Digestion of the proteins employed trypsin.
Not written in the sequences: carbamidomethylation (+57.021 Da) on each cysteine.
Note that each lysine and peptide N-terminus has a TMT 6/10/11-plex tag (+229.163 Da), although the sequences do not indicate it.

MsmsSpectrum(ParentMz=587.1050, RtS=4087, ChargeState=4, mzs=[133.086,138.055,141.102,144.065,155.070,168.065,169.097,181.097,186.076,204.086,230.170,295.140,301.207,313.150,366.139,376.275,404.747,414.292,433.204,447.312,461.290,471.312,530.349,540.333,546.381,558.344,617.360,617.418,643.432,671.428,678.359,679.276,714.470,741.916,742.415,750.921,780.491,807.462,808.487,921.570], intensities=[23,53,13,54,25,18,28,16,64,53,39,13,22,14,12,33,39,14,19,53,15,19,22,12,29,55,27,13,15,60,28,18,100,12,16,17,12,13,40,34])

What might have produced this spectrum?
ALGSLHLPTNPTSLPAVAK [99%]

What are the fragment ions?
714.470 (y5) | 671.428 (b5) | 558.344 (b4) | 447.312 (y2) | 808.487 (b6) | 404.747 (b6 2+) | 230.170 (whole tag) | 921.570 (b7) | 376.275 (y1) | 546.381 (y3) | 169.097 (internal PA) | 617.360 (b10 2+) | 301.207 (b1) | 530.349 (a4) | 471.312 (b3) | 750.921 (b13-H2O 2+) | 643.432 (a5) | 461.290 (b7 2+) | 414.292 (b2) | 313.150 (internal PTN) | 617.418 (y4) | 807.462 (b14-H2O 2+) | 141.102 (internal PA-CO) | 295.140 (internal PTN-H2O) | 540.333 (b4-H2O) | 780.491 (a6)

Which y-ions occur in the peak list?
y1, y2, y3, y4 and y5.

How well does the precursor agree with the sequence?
The error is +1.1 ppm relative to the theoretical m/z of 587.1044.